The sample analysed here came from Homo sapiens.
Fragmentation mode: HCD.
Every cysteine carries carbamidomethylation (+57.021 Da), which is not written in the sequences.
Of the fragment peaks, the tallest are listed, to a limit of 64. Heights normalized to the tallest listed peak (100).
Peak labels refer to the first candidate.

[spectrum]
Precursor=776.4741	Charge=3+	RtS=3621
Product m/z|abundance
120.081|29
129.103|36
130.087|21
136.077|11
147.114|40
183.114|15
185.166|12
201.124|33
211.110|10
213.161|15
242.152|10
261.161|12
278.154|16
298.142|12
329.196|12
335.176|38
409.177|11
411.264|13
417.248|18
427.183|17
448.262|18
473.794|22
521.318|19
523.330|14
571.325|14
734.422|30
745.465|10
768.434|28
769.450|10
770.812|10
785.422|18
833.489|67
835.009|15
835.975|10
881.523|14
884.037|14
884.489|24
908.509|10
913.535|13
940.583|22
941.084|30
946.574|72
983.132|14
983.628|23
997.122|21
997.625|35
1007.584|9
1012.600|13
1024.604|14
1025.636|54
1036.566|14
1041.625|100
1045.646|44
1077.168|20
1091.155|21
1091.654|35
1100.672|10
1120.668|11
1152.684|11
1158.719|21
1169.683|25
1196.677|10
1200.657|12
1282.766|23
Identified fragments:
- 147.114: y1+
- 278.154: y2+
- 335.176: y3+
- 448.262: y4+
- 1041.625: y9+
- 521.318: y9++
- 1169.683: y10+
- 1282.766: y11+
- 734.422: b6+
- 833.489: b7+
- 417.248: b7++
- 946.574: b8+
- 473.794: b8++
- 1045.646: b9+
- 523.330: b9++
- 1158.719: b10+
- 884.037: b15++
- 940.583: b16++
- 997.122: b17++
- 1025.636: b18++
- 1091.155: b19++
- 129.103: y1-H2O+
- 130.087: y1-NH3+
- 1024.604: y9-NH3+
- 185.166: int LV-CO
- 213.161: int LV
- 242.152: int LQ
- 136.077: Y immonium
- 941.084: b16++ iso1
- 997.625: b17++ iso1
- 1091.654: b19++ iso1
Proposed peptide: SRLYTLVLVLQPQRVLLGMK (99%)
Explained intensity: 65%
Source protein: Oxidized purine nucleoside triphosphate hydrolase (NUDT1, P36639)
Position in protein: 4-23
Neutral mass: 2326.400 Da
Residues the ladder does not order: S1-L6, P12-V15